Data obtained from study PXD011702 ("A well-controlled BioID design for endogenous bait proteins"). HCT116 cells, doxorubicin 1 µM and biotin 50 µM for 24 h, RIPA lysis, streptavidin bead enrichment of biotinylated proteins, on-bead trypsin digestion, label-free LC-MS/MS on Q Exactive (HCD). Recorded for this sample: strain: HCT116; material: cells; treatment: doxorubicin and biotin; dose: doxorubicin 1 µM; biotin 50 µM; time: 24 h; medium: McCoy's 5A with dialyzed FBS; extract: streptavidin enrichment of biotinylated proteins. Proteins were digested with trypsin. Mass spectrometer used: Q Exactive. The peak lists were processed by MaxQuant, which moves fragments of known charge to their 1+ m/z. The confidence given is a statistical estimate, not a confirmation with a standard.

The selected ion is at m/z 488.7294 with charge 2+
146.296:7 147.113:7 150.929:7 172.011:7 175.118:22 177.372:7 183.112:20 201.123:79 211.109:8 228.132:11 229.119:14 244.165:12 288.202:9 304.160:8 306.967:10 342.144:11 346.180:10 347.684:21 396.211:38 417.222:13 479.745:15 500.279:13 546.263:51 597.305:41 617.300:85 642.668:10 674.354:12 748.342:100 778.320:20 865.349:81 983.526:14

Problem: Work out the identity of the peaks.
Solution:
- 175.118: y1 +R
- 417.222: y3 +QN
- 546.263: y4 +E
- 617.300: y5 +A
- 748.342: y6 +M
- 229.119: b2 +EV
- 211.109: b2-H2O
- 342.144: b3-H2O
- 201.123: a2

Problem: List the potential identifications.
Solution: EVMAEQNR
Probability correct: 99%
Next best: none

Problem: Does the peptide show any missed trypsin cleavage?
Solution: There are none.

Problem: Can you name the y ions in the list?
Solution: y1, y3, y4, y5 and y6.

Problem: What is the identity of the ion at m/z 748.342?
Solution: That peak, m/z 748.342, is y6: the last 6 residues (MAEQNR), charge 1+.